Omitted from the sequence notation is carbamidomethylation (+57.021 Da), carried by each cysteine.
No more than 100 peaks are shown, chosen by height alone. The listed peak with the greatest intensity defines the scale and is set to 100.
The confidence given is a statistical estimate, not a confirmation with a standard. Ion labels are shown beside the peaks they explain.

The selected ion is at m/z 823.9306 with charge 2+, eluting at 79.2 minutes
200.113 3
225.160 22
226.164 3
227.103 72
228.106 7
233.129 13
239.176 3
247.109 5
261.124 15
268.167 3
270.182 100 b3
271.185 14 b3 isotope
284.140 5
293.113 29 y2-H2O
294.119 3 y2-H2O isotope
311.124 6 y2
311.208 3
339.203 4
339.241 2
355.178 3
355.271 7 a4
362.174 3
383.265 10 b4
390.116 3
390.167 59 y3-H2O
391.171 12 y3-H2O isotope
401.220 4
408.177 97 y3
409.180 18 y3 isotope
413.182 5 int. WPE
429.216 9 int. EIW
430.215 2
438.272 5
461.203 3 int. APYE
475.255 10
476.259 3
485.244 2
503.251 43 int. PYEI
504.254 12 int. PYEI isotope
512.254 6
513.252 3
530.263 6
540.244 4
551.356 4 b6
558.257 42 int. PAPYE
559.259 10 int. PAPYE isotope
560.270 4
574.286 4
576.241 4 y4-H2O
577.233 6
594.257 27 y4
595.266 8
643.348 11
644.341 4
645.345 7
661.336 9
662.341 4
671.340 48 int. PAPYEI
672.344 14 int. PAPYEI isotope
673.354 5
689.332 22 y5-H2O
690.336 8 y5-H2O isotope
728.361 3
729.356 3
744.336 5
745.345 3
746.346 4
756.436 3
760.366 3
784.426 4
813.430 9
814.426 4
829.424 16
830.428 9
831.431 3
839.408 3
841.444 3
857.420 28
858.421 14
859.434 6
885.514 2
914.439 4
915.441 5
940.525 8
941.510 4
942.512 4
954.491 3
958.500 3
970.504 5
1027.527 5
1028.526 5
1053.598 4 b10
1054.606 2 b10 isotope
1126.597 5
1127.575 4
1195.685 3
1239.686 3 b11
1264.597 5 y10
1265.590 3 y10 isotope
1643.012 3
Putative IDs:
- GIVLPAPYEIWPEY (confidence 0.99)
Mass error: +4.5 ppm
Bonds covered: 6 of 13
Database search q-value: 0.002
Neutral mass: 1645.847 Da
Order taken from the database: G1-V3, P5-A6, P7-I10, E13-Y14

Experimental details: Sample organism: Galleria mellonella. The sample: material: saliva; time: larva; medium: beeswax. Proteins were proteolysed with trypsin. The mass spectrometer used for acquisition was Q Exactive HF.